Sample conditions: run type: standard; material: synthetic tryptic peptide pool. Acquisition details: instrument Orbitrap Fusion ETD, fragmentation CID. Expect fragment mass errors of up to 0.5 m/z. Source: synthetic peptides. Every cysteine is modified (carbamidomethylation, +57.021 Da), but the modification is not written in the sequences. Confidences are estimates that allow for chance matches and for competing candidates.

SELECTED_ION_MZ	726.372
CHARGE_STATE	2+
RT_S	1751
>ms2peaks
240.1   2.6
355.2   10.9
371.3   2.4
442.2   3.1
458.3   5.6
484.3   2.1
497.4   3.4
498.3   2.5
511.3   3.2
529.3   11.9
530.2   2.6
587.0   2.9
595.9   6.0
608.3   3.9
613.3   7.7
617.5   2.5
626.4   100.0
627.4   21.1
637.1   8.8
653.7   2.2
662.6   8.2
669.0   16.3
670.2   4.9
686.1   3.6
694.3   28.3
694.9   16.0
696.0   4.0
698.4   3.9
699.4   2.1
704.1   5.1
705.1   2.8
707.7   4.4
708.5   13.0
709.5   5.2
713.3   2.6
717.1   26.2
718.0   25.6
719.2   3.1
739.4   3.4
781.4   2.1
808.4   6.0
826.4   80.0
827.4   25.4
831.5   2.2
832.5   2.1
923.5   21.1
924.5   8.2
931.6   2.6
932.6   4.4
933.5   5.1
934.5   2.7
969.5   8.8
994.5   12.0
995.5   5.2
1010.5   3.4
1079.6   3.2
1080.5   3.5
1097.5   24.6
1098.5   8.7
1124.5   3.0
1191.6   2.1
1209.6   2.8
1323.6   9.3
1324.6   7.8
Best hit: unknown
Precursor neutral mass: 1450.729 Da